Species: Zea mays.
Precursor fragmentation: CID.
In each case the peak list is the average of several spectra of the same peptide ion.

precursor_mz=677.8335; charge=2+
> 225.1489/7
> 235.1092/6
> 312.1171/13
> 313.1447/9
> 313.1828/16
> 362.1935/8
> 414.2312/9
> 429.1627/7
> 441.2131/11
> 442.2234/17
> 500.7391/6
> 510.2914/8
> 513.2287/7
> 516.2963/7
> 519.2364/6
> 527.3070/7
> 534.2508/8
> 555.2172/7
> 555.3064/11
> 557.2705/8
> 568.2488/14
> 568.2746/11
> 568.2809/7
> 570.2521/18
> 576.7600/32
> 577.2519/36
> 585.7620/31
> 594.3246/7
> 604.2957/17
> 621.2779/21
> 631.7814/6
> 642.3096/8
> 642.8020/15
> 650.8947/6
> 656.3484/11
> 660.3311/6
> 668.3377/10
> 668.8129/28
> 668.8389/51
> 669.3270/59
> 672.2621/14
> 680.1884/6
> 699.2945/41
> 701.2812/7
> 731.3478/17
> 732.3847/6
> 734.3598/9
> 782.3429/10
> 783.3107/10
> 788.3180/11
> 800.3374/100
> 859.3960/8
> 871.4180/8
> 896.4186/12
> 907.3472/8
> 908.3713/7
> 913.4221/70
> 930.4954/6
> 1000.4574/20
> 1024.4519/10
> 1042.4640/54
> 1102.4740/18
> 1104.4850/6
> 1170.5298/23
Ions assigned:
441.2131 → y(3)
570.2521 → y(4)
699.2945 → y(5)
800.3374 → y(6)
913.4221 → y(7)
1042.4640 → y(8)
1170.5298 → y(9)
585.7620 → y(9)^2+
642.3096 → y(10)^2+
313.1828 → b(3)
442.2234 → b(4)
555.3064 → b(5)
656.3484 → b(6)
782.3429 → y(6)-18
783.3107 → y(6)-17
1024.4519 → y(8)-18
513.2287 → y(8)-17^2+
576.7600 → y(9)-18^2+
577.2519 → y(9)-17^2+
896.4186 → b(8)-18
414.2312 → a(4)
527.3070 → a(5)
668.8129 → precursor-18^2+
Best hit: ALQELTEEHER, confident
PTMs: none
Chemical formula: C56H91N17O22
Theoretical neutral mass: 1353.6525 Da
Matched intensity: 54%
Order taken from the database: H9-R11